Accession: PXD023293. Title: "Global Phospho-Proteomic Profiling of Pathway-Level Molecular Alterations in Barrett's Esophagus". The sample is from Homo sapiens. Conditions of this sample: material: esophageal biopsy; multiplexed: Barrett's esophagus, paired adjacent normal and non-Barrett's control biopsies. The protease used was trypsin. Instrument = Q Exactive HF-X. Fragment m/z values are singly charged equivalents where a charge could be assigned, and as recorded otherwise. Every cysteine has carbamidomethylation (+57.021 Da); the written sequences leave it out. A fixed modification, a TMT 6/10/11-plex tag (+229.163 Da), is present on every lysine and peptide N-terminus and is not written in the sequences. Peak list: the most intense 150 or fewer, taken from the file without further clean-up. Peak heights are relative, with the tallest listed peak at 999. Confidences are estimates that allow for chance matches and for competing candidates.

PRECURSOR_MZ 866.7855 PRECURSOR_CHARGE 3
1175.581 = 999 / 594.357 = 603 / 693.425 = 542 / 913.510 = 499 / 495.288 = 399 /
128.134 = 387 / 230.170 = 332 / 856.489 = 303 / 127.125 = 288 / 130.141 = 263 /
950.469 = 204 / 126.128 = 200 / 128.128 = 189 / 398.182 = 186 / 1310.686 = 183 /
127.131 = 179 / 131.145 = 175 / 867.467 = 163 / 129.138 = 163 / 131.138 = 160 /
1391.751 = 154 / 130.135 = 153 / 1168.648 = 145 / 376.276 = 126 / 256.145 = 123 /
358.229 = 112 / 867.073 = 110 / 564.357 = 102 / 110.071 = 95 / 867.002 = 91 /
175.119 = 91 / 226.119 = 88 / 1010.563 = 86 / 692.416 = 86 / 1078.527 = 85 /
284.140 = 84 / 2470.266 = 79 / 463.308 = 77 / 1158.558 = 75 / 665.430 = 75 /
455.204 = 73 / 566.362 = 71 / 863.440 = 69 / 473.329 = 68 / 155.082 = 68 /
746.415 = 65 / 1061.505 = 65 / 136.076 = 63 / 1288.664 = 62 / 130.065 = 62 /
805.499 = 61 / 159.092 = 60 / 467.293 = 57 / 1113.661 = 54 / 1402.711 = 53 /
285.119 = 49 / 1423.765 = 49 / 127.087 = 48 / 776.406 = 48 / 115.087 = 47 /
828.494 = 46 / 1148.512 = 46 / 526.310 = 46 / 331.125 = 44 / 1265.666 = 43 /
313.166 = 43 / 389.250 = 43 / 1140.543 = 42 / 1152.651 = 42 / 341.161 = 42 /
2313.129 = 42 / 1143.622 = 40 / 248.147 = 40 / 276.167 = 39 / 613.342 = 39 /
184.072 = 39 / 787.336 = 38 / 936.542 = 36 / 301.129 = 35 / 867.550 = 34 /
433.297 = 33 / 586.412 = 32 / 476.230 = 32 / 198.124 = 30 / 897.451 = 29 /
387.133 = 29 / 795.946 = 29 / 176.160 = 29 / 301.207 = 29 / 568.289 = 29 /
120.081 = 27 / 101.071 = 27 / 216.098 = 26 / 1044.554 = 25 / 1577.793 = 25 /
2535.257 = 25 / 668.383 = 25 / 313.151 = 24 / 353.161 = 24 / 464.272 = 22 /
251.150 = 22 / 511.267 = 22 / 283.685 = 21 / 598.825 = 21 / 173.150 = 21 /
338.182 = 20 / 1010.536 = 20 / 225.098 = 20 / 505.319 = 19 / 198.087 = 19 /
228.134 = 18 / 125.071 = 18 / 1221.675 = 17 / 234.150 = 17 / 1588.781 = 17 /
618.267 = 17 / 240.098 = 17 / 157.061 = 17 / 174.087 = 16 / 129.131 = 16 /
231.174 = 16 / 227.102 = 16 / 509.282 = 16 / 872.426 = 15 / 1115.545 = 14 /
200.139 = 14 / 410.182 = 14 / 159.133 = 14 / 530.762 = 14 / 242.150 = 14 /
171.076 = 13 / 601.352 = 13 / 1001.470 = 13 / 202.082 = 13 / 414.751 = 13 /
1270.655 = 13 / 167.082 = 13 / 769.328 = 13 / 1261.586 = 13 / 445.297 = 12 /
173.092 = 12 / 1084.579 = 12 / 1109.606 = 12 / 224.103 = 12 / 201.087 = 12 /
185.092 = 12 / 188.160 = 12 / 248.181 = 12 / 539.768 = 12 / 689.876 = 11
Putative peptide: QHVVYGPWNLPQSSYSHLTR
Match confidence: 0.99
Molecular formula: C116[13C]4H177N32[15N]O32 | Calculated monoisotopic mass: 2597.3342 Da | Share of listed intensity explained: 75% | Bond coverage: 19 of 19 | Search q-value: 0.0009 | Source protein: Extracellular matrix protein 1 (ECM1, Q16610) | Location: 186-205 | Order not fixed by the main ion series: none
Peaks accounted for: y1+ 175.119; y2+ 276.167; y3+ 389.250; y4+ 526.310; y5+ 613.342; y6+ 776.406; y7+ 863.440; y8+ 950.469; y9+ 1078.527; y9++ 539.768; y10+ 1175.581; y11+ 1288.664; y12+ 1402.711; y13+ 1588.781; b1+ 358.229; b2+ 495.288; b2++ 248.147; b3+ 594.357; b4+ 693.425; b5+ 856.489; b6+ 913.510; b7+ 1010.563; b8++ 598.825; b9+ 1310.686; b10+ 1423.765; y4-NH3+ 509.282; y9-NH3+ 1061.505; y9-H2O++ 530.762; y10-NH3+ 1158.558; y11-H2O+ 1270.655; a2+ 467.293; a3+ 566.362; a4+ 665.430; a5+ 828.494; internal-GP-CO 127.087; internal-GP 155.082; internal-QS-H2O 198.087; internal-PQ-CO 198.124; internal-NL-CO 200.139; internal-QS 216.098; internal-SH 225.098; internal-PQ 226.119; internal-NL 228.134; internal-HL 251.150; internal-PW-CO 256.145; internal-PW 284.140; internal-WN 301.129; internal-PQS 313.151; internal-SHL 338.182; internal-GPW 341.161; internal-PWN 398.182; internal-GPWN 455.204; internal-PWNL 511.267; imm. Q 101.071; imm. H 110.071; imm. Y 136.076; imm. W 159.092; whole tag 230.170; reporter ion 126.128; reporter ion 127.125; reporter ion 127.131; reporter ion 128.128; reporter ion 128.134; reporter ion 129.131; reporter ion 129.138; reporter ion 130.135; reporter ion 130.141; reporter ion 131.138; reporter ion 131.145; whole tag isotope 231.174